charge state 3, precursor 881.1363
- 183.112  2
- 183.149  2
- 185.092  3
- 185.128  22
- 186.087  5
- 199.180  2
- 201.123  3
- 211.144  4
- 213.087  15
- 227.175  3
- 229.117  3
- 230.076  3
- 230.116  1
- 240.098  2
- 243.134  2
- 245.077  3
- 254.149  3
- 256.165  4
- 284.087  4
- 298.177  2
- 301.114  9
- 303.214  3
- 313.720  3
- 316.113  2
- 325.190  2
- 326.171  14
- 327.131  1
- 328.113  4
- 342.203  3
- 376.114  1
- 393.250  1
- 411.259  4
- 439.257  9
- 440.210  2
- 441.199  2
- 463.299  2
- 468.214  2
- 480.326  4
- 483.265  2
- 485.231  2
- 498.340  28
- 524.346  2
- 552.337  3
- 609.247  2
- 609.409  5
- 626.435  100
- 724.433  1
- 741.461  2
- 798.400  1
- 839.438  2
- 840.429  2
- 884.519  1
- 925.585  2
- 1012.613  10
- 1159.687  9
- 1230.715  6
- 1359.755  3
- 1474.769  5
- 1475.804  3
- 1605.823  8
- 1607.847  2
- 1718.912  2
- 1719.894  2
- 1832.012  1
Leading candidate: ALANDPDILLMDEAFSALDPLIRK (prob. 99%)
Mods: none
Backbone bonds with an ion: 15 of 23
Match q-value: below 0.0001
Observed mass: 2640.387 Da
Stretches of unproven order: A1-L2, N4-D5, P6-I8, A17-L18, P20-I22, R23-K24
Identified fragments: 183.149 (PL-CO internal) | 185.092 (DP-CO internal) | 185.128 (b2) | 186.087 (AN internal) | 199.180 (IL-CO internal) | 201.123 (DI-CO internal) | 211.144 (PL internal) | 213.087 (DP internal) | 227.175 (IL internal) | 229.117 (DI internal) | 230.076 (ND internal) | 245.077 (DE internal) | 256.165 (b3) | 301.114 (AND internal) | 303.214 (y2) | 313.720 (y5^2+) | 316.113 (DEA internal) | 326.171 (PDI internal) | 327.131 (NDP internal) | 328.113 (DPD internal) | 342.203 (DIL internal) | 376.114 (MDE internal) | 439.257 (PDIL internal) | 441.199 (DPDI internal) | 463.299 (y8^2+) | 468.214 (b5-NH3) | 480.326 (PLIR internal) | 485.231 (b5) | 552.337 (PDILL internal) | 609.409 (y5-NH3) | 626.435 (y5) | 724.433 (y6-NH3) | 741.461 (y6) | 925.585 (y8) | 1012.613 (y9) | 1159.687 (y10) | 1230.715 (y11) | 1359.755 (y12) | 1474.769 (y13) | 1605.823 (y14) | 1718.912 (y15) | 1832.012 (y16)

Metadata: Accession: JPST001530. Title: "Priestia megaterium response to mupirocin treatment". organism=Priestia megaterium NBRC 15308 = ATCC 14581. Conditions of this sample: strain: NBRC 15308 (ATCC 14581). The digest was prepared with trypsin. The measurements were made on Q Exactive.